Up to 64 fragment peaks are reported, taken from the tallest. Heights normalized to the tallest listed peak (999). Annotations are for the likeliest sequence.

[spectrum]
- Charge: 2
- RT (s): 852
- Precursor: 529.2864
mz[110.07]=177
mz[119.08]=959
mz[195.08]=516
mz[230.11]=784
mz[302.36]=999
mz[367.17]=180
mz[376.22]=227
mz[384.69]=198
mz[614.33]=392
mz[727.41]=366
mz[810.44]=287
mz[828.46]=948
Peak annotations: 828.46 is y7, 230.11 is b2, 614.33 is y5, 727.41 is y6, 810.44 is y7-H2O, 376.22 is y3, 110.07 is imm(H)
Sequences that fit:
* TQTITHTQK (confidence 99%)
Modifications: none
Monoisotopic mass: 1056.5564 Da
Explained intensity: 53%
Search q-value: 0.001
From protein: Uncharacterized protein YBL059W (YBL059W, P34224)
Residues: 109-117
Neutral mass: 1056.558 Da
Stretches of unproven order: T1-Q2, T5-H6, T7-K9

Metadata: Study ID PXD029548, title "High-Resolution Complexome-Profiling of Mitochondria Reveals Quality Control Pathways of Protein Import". This sample is of Saccharomyces cerevisiae origin. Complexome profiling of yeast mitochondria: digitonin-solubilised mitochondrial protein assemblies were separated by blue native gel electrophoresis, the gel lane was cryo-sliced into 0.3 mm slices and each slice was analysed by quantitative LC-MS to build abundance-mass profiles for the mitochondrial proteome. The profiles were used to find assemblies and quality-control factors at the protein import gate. Enzymatic digestion was performed using trypsin. Measurements were performed with Orbitrap Exploris 480 as the instrument.